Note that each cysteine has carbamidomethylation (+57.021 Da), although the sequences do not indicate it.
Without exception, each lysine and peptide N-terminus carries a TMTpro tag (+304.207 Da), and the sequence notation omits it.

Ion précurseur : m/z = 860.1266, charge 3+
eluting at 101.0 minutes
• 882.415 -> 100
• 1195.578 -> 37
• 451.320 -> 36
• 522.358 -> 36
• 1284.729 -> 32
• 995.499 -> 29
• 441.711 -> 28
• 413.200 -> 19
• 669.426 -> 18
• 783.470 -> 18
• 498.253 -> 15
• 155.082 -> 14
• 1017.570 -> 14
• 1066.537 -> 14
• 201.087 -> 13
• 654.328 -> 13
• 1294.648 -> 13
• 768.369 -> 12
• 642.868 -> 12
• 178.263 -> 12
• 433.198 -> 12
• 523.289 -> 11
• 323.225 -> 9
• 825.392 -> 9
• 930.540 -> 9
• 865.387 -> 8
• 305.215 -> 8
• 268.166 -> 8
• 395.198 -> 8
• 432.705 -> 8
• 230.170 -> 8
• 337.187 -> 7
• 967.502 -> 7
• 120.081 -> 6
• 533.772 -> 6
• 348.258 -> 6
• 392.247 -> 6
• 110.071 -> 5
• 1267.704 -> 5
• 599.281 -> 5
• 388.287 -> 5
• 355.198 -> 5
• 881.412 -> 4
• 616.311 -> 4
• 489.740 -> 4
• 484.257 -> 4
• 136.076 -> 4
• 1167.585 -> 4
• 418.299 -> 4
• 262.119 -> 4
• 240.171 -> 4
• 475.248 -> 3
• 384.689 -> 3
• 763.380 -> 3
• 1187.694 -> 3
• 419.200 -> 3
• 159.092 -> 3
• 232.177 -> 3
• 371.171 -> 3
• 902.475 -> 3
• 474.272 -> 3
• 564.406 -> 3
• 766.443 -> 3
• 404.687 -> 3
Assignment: SMMNGGLAEVPGLSFNFAK (high)
Modifications: only the fixed ones | Calculated mass: 2577.3580 Da | Share of listed intensity explained: 70% | Bonds covered: 16 of 18 | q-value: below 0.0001 | From protein: Peroxisomal multifunctional enzyme type 2 (Hsd17b4, P51660)
Assignments: immonium F = 120.081, internal PG = 155.082, internal AE = 201.087, internal FN = 262.119, internal PGL = 268.166, tag ion = 305.215, internal PGLS = 355.198, b1 = 392.247, y1 = 451.320, y2 = 522.358, b2 = 523.289, internal PGLSFN = 616.311, y9²⁺ = 642.868, b3 = 654.328, y3 = 669.426, y4-NH3 = 766.443, b4 = 768.369, y4 = 783.470, b5 = 825.392, b6-NH3 = 865.387, b6 = 882.415, y5 = 930.540, a7 = 967.502, b7 = 995.499, y6 = 1017.570, b8 = 1066.537, a9 = 1167.585, b9 = 1195.578, y9-NH3 = 1267.704, y9 = 1284.729, b10 = 1294.648

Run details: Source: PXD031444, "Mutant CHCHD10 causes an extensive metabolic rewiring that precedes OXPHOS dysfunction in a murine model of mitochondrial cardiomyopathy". The biological source of the sample is Mus musculus. The sample: material: heart. The digesting enzyme was trypsin. Spectra were acquired by HCD fragmentation; the instrument was Orbitrap Fusion Lumos.